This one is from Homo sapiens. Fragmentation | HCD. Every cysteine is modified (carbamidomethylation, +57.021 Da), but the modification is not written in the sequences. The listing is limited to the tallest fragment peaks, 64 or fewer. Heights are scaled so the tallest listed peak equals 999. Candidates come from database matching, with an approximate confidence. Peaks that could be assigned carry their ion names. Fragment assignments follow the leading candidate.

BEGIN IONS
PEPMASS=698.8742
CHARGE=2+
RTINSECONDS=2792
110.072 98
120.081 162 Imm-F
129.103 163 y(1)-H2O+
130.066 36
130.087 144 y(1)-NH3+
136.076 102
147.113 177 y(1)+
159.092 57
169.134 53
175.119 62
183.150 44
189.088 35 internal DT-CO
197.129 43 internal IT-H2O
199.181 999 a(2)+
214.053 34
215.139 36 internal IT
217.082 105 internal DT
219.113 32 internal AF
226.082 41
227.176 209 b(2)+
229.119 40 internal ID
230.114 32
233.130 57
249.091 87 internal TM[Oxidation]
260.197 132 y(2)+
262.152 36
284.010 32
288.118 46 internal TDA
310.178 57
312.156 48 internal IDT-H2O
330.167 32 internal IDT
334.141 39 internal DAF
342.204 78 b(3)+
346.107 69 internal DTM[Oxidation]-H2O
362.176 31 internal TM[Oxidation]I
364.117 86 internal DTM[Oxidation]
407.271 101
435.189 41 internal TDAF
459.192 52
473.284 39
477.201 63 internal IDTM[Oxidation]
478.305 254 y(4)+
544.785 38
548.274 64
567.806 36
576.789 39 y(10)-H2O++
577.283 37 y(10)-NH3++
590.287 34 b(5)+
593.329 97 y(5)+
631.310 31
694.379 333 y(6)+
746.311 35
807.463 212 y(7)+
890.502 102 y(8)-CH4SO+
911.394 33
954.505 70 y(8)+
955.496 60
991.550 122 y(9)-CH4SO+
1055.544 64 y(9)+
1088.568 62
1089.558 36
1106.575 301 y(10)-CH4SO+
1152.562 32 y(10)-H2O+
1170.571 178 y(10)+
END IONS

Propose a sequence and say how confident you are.
IIDTM[Oxidation]ITDAFLK (almost certain, 99%)

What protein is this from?
Deoxynucleoside triphosphate triphosphohydrolase SAMHD1 (SAMHD1, Q9Y3Z3), residues 381 to 392.

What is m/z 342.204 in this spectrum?
The identity of the m/z 342.204 peak is b(3)+: the first 3 residues (IID), charge 1+.

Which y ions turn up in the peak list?
y1, y2, y4, y5, y6, y7, y8, y9 and y10.

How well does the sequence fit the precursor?
Calculation gives m/z 698.8733, hence an error of +1.4 ppm.